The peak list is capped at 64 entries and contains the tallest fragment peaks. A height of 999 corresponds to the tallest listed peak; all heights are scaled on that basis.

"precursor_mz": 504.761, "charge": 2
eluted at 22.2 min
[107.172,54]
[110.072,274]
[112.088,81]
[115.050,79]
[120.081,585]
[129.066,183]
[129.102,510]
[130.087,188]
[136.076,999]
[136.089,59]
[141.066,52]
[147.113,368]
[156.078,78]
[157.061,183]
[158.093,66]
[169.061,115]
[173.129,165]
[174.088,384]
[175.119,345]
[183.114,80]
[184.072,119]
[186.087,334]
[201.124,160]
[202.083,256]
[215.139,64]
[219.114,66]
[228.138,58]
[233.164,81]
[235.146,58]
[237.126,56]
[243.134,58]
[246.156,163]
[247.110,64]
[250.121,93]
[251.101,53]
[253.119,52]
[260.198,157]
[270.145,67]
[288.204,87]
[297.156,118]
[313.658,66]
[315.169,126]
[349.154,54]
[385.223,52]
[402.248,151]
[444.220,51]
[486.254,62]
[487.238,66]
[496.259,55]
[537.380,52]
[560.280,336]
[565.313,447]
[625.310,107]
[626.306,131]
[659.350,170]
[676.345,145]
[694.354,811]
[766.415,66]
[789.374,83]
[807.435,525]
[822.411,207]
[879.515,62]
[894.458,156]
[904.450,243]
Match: NSLEYNLR [confident]
Modified residues: none | Elemental formula: C43H69N13O15 | Bond coverage: 6 of 7 | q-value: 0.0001 | Residues whose order the peaks leave open: N1-S2
Ion assignments: immonium Y 136.076, y5 694.354, y6 807.435, y4 565.313, a2 174.088, y1 175.119, b2 202.083, int. SL-CO 173.129, int. SL 201.124, y3 402.248, y5-H2O 676.345, b3 315.169, b2-H2O 184.072, b3-H2O 297.156, y2 288.204, immonium R-NH3 112.088, int. SL-H2O 183.114, y1-NH3 158.093, int. LE-CO 215.139, int. LE 243.134, y3-NH3 385.223

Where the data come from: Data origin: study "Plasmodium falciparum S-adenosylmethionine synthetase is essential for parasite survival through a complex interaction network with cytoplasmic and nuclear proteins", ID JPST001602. Peptides were produced with trypsin as the protease. Fragment ions were generated by HCD.